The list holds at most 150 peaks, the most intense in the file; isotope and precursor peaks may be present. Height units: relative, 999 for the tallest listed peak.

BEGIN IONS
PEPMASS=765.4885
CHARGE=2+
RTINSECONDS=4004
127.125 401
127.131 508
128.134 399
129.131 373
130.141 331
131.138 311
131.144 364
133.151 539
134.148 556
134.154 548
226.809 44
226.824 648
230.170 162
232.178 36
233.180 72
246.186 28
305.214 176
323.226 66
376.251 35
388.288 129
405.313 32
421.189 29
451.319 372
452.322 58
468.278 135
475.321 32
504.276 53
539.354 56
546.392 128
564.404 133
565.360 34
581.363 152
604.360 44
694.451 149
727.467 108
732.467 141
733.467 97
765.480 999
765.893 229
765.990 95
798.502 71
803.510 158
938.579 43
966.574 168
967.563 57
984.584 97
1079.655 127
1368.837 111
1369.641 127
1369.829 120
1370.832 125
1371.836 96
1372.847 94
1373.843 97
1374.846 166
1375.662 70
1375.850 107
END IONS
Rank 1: K(+304.21)LWAYIK(+304.21) [0.65]; else (+304.21)-KLWAYIK(+304.21) [0.15]
The fragments leave the site open.
Observed mass: 1528.962 Da
Identified fragments, assuming the first:
134.148,reporter
134.154,reporter
133.151,reporter
127.131,reporter
127.125,reporter
128.134,reporter
129.131,reporter
451.319,y1
131.144,reporter
130.141,reporter
131.138,reporter
305.214,cleaved tag
966.574,b5
803.510,b4
732.467,b3
564.404,y2
546.392,b2
1079.655,b6
727.467,y3
984.584,y5
733.467,b3 M+1
798.502,y4
452.322,y1 M+1
967.563,y5-NH3
938.579,a5
405.313,a1
421.189,WAY internal

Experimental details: The protein sample was treated with trypsin for digestion. Acquired on Orbitrap Fusion Lumos.